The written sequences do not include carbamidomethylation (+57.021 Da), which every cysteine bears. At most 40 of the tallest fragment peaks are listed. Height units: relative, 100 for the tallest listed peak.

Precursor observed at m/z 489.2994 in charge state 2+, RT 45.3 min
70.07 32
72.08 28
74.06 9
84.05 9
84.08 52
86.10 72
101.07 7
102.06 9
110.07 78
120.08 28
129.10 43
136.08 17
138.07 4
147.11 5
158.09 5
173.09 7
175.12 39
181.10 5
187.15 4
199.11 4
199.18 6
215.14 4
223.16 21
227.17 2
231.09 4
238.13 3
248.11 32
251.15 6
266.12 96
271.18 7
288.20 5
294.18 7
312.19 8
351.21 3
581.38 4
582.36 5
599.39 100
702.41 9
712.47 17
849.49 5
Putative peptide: GAHIPTLLR (0.98)
PTMs: none; Formula: C44H76N14O11; Error: +2.5 ppm; Share of listed intensity explained: 72%; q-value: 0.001; Order not shown by the fragments: G1-H3, P5-L7
Labelled peaks:
70.07,Imm-P
74.06,Imm-T
86.10,Imm-L/I
101.07,a2
110.07,Imm-H
158.09,y1-NH3
175.12,y1
181.10,int(PT-H2O)
187.15,int(TL-CO)
199.11,int(PT)
199.18,int(LL-CO)
215.14,int(TL)
223.16,int(HI-CO)
227.17,int(LL)
238.13,a3
248.11,b3-H2O
251.15,int(HI)
266.12,b3
271.18,y2-NH3
288.20,y2
294.18,int(IPT-H2O)
312.19,int(IPT)
581.38,y5-H2O
582.36,y5-NH3
599.39,y5
712.47,y6

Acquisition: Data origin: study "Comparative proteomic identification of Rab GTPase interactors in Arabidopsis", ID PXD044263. The biological source of the sample is Arabidopsis thaliana. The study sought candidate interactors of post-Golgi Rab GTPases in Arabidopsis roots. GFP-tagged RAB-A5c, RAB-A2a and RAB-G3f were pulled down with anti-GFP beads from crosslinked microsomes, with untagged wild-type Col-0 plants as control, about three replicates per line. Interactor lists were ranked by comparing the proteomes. Recorded for this sample: strain: Col-0; material: roots; treatment: naphthyl acetic acid; dose: 5 µM; time: 3 days after treatment (17 days growth); medium: 0.3x Murashige and Skoog, 1% sucrose, liquid; extract: anti-GFP co-immunoprecipitation of crosslinked microsomes. Peptides were generated by digestion with trypsin. Acquisition instrument: Q Exactive.